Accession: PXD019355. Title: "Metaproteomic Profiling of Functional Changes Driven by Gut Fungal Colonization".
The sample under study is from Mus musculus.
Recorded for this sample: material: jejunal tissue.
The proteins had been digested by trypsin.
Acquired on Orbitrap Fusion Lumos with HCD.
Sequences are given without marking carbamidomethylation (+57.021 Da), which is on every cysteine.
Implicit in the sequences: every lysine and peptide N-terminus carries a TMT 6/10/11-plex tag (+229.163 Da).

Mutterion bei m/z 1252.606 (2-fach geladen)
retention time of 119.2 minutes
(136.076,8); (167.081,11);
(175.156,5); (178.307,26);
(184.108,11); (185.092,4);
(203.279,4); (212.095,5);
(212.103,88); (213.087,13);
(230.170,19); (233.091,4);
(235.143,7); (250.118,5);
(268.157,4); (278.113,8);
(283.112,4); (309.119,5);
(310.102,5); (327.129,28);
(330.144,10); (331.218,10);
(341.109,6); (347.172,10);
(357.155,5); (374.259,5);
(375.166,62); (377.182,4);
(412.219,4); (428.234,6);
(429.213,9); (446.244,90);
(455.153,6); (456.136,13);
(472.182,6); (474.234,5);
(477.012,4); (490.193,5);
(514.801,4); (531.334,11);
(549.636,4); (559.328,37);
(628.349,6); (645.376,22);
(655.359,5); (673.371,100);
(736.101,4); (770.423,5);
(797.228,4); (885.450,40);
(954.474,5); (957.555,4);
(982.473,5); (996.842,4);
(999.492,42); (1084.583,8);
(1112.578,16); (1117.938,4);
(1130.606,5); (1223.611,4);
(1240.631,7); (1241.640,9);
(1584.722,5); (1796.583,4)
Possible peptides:
* TDLNPDNLQGGDDLDPNYVLS 99%
Elemental formula: C104[13C]4H167N26[15N]O41; Monoisotopic mass: 2503.1917 Da; Intensity explained: 77%; Bond coverage: 10 of 20; Source protein: Creatine kinase B-type (Ckb, Q04447); Taxon: Mus musculus; Measured neutral mass: 2503.197 Da; Peptide ends: one end was not made by the enzyme; Order not shown by the fragments: G10-D13, L14-S21
Identified fragments:
(136.076,8) imm(Y); (167.081,11) ?;
(175.156,5) ?; (178.307,26) ?;
(184.108,11) internal NP-CO; (185.092,4) internal PD-CO;
(203.279,4) ?; (212.095,5) ?;
(212.103,88) internal NP; (213.087,13) internal PD;
(230.170,19) cleaved tag; (233.091,4) ?;
(235.143,7) ?; (250.118,5) internal NY-CO;
(268.157,4) ?; (278.113,8) internal NY;
(283.112,4) ?; (309.119,5) ?;
(310.102,5) ?; (327.129,28) internal NPD;
(330.144,10) ?; (331.218,10) b1;
(341.109,6) ?; (347.172,10) ?;
(357.155,5) ?; (374.259,5) ?;
(375.166,62) internal PNY; (377.182,4) internal NYV;
(412.219,4) ?; (428.234,6) b2-H2O;
(429.213,9) ?; (446.244,90) b2;
(455.153,6) ?; (456.136,13) ?;
(472.182,6) ?; (474.234,5) internal PNYV;
(477.012,4) ?; (490.193,5) internal DPNY;
(514.801,4) ?; (531.334,11) a3;
(549.636,4) ?; (559.328,37) b3;
(628.349,6) ?; (645.376,22) a4;
(655.359,5) b4-H2O; (673.371,100) b4;
(736.101,4) ?; (770.423,5) b5;
(797.228,4) ?; (885.450,40) b6;
(954.474,5) ?; (957.555,4) ?;
(982.473,5) b7-NH3; (996.842,4) ?;
(999.492,42) b7; (1084.583,8) a8;
(1112.578,16) b8; (1117.938,4) ?;
(1130.606,5) ?; (1223.611,4) b9-NH3;
(1240.631,7) b9; (1241.640,9) b9 iso1;
(1584.722,5) b13; (1796.583,4) ?